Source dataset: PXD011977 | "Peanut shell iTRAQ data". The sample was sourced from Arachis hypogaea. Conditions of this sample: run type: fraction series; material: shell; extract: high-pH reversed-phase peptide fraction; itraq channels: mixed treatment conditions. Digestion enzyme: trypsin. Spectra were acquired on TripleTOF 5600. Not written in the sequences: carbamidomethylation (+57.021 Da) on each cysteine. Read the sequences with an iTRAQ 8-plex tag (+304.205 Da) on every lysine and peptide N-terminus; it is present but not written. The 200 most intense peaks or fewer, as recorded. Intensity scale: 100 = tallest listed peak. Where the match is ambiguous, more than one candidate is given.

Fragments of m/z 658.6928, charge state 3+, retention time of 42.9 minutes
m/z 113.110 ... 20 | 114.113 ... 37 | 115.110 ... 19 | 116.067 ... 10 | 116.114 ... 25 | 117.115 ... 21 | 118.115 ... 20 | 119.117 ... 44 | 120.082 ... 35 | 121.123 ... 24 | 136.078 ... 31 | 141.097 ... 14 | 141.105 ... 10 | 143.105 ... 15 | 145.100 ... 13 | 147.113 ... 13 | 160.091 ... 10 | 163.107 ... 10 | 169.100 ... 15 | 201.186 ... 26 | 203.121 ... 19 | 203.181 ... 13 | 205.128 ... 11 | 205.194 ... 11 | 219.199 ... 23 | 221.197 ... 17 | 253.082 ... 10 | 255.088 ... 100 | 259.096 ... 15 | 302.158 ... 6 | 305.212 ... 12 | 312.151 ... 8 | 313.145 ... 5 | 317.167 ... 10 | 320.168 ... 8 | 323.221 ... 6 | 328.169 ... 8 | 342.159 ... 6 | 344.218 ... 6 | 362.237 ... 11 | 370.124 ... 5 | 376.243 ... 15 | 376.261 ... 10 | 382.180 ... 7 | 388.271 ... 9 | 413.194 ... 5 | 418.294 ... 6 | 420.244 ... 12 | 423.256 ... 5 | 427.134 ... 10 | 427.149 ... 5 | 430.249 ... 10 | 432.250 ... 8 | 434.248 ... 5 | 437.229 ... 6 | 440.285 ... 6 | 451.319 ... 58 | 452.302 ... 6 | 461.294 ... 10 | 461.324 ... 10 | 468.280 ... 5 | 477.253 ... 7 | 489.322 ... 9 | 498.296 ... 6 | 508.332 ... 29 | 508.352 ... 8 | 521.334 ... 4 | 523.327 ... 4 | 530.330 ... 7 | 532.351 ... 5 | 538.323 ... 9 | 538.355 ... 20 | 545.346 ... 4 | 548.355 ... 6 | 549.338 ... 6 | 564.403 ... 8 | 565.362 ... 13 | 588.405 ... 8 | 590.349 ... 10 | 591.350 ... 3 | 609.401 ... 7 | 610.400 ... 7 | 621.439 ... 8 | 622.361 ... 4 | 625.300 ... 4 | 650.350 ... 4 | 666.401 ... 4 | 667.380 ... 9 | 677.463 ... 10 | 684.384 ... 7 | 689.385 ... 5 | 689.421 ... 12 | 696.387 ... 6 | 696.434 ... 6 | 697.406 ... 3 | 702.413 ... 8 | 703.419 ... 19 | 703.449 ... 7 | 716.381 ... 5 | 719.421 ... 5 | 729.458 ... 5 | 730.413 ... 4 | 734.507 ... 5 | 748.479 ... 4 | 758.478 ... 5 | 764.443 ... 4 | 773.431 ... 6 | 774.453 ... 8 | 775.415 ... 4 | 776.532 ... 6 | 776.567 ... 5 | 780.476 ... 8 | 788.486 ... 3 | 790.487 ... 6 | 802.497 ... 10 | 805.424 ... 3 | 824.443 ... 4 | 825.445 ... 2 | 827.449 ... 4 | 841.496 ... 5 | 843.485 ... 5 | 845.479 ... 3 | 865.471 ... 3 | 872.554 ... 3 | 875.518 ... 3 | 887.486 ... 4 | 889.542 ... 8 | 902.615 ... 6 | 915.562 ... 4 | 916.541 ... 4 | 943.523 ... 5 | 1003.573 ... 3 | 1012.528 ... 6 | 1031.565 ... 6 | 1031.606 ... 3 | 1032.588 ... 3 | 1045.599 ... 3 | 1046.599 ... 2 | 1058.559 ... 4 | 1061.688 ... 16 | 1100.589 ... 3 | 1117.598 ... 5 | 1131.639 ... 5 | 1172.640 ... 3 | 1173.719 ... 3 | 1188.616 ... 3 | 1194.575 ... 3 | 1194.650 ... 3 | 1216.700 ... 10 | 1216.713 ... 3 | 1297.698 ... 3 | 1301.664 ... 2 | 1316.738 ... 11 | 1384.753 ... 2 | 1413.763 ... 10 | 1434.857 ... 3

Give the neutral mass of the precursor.
Computed: 1973.057 Da. Method: (m/z − 1.00728) × 3.

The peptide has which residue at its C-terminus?
Lysine, K.

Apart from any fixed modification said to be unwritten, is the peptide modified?
No, none to report.

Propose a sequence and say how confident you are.
* ALVDAAADYLESK | high

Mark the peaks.
451.32 -> y1, 538.36 -> y2, 667.38 -> y3, 780.48 -> y4, 943.52 -> y5, 1058.56 -> y6, 376.24 -> b1, 489.32 -> b2, 588.41 -> b3, 703.42 -> b4, 774.45 -> b5, 845.48 -> b6, 916.54 -> b7, 1031.57 -> b8, 650.35 -> y3-NH3, 136.08 -> immonium Y, 305.21 -> tag ion, 113.11 -> reporter ion, 114.11 -> reporter ion, 115.11 -> reporter ion, 116.11 -> reporter ion, 117.12 -> reporter ion, 118.12 -> reporter ion, 119.12 -> reporter ion

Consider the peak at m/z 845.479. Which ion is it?
For m/z 845.479, the assignment is b6: the first 6 residues (ALVDAA), charge 1+.

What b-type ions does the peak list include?
b1, b2, b3, b4, b5, b6, b7 and b8.

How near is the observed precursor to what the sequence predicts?
-18.5 ppm, based on a calculated m/z of 658.7050.

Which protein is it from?
Exportin-1/Importin-beta-like domain-containing protein (Ahy_B06g084367, A0A444YRP1), residues 1068 to 1080 (not unique: other genes encoding it, 1).